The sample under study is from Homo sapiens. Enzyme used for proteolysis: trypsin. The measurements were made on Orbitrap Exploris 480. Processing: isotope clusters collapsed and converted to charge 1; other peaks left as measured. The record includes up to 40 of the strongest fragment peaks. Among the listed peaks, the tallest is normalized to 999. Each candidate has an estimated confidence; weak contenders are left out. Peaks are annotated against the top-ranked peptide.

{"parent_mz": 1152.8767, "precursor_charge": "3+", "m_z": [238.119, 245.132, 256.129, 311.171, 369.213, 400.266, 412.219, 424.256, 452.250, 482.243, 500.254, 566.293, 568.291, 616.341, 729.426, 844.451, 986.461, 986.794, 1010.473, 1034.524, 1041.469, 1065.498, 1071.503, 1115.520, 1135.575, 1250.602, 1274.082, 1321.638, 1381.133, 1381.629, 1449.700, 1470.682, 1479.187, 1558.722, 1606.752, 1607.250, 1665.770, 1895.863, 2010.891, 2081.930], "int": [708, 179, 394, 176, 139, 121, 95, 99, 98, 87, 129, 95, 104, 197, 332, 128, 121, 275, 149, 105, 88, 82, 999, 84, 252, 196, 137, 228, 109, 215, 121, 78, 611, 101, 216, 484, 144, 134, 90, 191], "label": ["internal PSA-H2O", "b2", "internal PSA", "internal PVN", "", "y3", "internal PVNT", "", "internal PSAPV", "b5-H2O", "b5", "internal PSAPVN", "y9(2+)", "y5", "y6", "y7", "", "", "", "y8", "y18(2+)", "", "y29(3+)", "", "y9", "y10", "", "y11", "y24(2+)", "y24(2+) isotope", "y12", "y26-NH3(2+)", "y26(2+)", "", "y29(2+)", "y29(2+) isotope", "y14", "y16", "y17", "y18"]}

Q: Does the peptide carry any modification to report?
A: Yes, it bears oxidation to kynurenine on W24.

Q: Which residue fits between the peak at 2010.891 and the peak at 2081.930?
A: Gap of 71.039 observed, consistent with residue mass 71.037 for alanine (A).

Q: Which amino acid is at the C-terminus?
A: The residue is lysine (K).

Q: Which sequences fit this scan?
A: LMPSAPVNTTTYVADTESEQADTW(+3.99)DLSERPK [0.90]